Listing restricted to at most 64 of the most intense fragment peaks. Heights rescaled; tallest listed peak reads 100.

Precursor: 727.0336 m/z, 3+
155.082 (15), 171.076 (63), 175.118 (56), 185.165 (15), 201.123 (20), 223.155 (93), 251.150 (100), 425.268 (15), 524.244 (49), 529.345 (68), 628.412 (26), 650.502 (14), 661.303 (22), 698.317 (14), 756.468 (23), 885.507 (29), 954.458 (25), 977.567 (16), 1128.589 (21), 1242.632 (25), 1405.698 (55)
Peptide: HIDSAHLYNNEEQVGLAIR 99%
Calculated monoisotopic mass: 2178.0818 Da | Bond coverage: 11 of 18 | Precursor neutral mass: 2178.079 Da | Residues whose order the peaks leave open: H1-I2, D3-A5, N10-E11, G15-I18
Fragment matches: y1 at 175.118, y5 at 529.345, y6 at 628.412, y7 at 756.468, y8 at 885.507, y10 at 1128.589, y11 at 1242.632, y12 at 1405.698, b2 at 251.150, b5 at 524.244, b6 at 661.303, a2 at 223.155

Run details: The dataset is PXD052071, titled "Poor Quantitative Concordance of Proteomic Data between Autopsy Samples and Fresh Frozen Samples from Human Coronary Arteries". Sample origin: Homo sapiens. Sample details: material: left anterior descending coronary artery, distal segment. The digest was prepared with trypsin. Precursors were fragmented using HCD; instrument: Q Exactive HF.